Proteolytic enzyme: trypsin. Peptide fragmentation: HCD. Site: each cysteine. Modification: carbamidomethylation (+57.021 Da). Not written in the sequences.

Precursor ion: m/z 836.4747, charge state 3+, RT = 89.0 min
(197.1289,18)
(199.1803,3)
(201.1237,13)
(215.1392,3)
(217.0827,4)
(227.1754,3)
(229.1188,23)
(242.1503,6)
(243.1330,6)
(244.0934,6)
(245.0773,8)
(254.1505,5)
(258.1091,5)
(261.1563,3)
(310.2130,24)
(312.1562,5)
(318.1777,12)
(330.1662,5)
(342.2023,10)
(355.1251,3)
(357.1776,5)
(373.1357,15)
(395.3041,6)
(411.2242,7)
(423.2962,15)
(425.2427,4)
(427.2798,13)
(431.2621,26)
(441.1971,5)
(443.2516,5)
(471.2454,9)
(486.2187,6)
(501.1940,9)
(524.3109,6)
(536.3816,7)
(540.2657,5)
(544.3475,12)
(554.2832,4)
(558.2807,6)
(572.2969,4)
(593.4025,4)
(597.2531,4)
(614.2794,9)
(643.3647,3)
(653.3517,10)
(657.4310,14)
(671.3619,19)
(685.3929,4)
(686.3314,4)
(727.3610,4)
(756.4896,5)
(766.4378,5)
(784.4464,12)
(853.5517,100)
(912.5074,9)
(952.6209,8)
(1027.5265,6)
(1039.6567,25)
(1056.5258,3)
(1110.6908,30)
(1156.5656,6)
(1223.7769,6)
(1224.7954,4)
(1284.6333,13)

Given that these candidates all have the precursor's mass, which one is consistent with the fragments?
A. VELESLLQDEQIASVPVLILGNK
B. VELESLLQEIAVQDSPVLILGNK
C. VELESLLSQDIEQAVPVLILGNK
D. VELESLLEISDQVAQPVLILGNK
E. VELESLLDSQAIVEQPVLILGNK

Answer: A, VELESLLQDEQIASVPVLILGNK.

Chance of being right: 0.99
Peak assignments:
* 197.1289 = internal VP
* 199.1803 = internal LL-CO
* 201.1237 = a2+
* 215.1392 = internal EL-CO
* 217.0827 = internal ES
* 227.1754 = internal LL
* 229.1188 = b2+
* 242.1503 = internal LQ
* 243.1330 = internal EL
* 244.0934 = internal QD
* 245.0773 = internal DE
* 258.1091 = internal EQ
* 261.1563 = y2+
* 310.2130 = internal PVL
* 312.1562 = internal LES-H2O
* 318.1777 = y3+
* 330.1662 = internal LES
* 342.2023 = b3+
* 355.1251 = internal QDE-H2O
* 357.1776 = internal LQD
* 373.1357 = internal QDE
* 423.2962 = internal PVLI
* 427.2798 = y8++
* 431.2621 = y4+
* 443.2516 = a4+
* 471.2454 = b4+
* 486.2187 = internal LQDE
* 501.1940 = internal QDEQ
* 536.3816 = internal PVLIL
* 540.2657 = b5-H2O+
* 544.3475 = y5+
* 558.2807 = b5+
* 593.4025 = internal PVLILG
* 643.3647 = a6+
* 653.3517 = b6-H2O+
* 657.4310 = y6+
* 671.3619 = b6+
* 766.4378 = b7-H2O+
* 784.4464 = b7+
* 853.5517 = y8+
* 912.5074 = b8+
* 952.6209 = y9+
* 1027.5265 = b9+
* 1039.6567 = y10+
* 1110.6908 = y11+
* 1156.5656 = b10+
* 1223.7769 = y12+
* 1284.6333 = b11+